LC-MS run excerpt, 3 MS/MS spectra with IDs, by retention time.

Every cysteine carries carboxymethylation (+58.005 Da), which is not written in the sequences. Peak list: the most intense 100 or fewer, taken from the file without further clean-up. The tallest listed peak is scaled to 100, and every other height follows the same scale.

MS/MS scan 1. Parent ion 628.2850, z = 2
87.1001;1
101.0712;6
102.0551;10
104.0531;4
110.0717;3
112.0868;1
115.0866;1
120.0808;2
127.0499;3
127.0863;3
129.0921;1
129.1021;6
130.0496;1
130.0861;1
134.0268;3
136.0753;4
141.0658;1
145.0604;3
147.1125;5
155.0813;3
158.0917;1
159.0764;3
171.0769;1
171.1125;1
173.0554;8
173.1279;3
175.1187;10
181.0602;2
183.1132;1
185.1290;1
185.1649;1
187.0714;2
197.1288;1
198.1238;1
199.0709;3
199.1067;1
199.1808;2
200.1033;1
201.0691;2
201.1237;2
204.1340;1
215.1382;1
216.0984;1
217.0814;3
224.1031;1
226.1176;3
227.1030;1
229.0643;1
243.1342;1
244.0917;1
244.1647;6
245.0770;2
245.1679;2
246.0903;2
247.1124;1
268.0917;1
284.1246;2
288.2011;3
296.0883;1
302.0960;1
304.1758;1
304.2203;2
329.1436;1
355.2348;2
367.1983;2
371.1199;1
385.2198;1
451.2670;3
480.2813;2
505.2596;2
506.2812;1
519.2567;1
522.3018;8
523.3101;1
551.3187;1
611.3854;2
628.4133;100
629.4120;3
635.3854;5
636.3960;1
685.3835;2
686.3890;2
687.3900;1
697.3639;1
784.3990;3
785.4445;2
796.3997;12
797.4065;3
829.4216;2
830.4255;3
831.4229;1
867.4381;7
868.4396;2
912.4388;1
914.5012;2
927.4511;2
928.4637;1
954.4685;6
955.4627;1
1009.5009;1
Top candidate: GDESACIAYIR
ID confidence: near certain
Interpreted peaks: imm(E) (102.0551), imm(R-NH3) (112.0868), imm(Y) (136.0753), a2 (145.0604), y1-NH3 (158.0917), b2 (173.0554), y1 (175.1187), y2 (288.2011), b3 (302.0960), b4-H2O (371.1199), y3 (451.2670), y4 (522.3018), y4 13C (523.3101), y5 (635.3854), y6 (796.3997), y6 13C (797.4065), y7 (867.4381), y7 13C (868.4396), y8 (954.4685)

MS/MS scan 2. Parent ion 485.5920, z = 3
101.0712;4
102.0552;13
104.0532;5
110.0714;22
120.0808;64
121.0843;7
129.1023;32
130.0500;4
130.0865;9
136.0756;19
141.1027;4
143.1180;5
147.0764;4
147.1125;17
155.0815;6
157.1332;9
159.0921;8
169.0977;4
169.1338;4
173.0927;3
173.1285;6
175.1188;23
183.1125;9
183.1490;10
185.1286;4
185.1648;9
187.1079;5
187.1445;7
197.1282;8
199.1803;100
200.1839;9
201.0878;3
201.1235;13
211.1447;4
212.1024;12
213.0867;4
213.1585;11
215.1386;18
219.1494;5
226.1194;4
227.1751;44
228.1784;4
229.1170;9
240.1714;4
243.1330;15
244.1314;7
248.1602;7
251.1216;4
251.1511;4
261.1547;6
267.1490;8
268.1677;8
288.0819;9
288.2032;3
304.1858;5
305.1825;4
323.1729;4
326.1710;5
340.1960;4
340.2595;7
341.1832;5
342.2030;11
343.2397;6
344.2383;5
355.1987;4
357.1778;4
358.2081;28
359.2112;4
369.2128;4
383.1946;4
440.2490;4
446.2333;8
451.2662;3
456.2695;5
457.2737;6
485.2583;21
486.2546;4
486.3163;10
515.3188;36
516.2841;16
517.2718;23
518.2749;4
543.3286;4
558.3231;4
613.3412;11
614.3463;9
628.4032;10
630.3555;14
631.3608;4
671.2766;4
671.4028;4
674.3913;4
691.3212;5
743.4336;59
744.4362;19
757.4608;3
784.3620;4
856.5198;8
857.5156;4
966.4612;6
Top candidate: LDGDVFHITVPNK
ID confidence: very likely
Interpreted peaks: imm(H) (110.0714), imm(F) (120.0808), imm(F) 13C (121.0843), y1-H2O (129.1023), y1-NH3 (130.0865), y1 (147.1125), a2 (201.1235), b2 (229.1170), y2-NH3 (244.1314), y2 (261.1547), int(DGD) (288.0819), y3-H2O (340.1960), y3-NH3 (341.1832), y3 (358.2081), y3 13C (359.2112), y4-NH3 (440.2490), int(HITV) (451.2662), y4 (457.2737), y5 (558.3231), y6 (671.4028), b7 (784.3620)

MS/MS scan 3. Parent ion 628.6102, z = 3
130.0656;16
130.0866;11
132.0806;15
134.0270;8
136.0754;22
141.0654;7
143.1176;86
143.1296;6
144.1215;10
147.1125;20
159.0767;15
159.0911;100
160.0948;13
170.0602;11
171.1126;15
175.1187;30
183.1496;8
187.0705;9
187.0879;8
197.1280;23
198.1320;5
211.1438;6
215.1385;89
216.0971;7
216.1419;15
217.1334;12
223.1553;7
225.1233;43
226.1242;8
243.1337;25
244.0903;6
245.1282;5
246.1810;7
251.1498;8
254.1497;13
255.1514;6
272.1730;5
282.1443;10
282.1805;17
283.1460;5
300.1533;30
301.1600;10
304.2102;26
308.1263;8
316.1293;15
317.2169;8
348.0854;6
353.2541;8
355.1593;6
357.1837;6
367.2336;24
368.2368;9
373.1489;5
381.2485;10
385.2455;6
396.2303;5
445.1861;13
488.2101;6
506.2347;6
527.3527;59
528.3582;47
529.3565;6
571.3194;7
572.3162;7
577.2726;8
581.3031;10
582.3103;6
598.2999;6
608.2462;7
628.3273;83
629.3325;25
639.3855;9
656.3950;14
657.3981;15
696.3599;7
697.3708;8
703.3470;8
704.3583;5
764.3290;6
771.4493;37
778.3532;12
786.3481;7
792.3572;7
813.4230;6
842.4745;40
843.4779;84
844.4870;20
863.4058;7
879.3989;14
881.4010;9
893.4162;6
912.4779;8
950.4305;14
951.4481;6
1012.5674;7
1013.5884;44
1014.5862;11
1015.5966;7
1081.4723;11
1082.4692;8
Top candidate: GLWADCVMATGLYHCK
ID confidence: near certain
Interpreted peaks: y1-NH3 (130.0866), imm(Y) (136.0754), a2 (143.1176), a2 13C (144.1215), y1 (147.1125), imm(W) (159.0911), imm(W) 13C (160.0948), b2 (171.1126), y2 (308.1263), int(ADC) (348.0854), int(WAD) (373.1489), y3 (445.1861), y4 (608.2462), y6 (778.3532), y7 (879.3989), y8 (950.4305), y9 (1081.4723), y9 13C (1082.4692)

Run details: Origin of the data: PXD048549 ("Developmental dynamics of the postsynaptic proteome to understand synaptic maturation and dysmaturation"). Species listed for the study: Callithrix jacchus and Mus musculus. Sample details: health: normal; time: adult; extract: postsynaptic density fraction. The enzyme used for digestion was trypsin. Instrument: Q Exactive HF-X (fragmentation by HCD).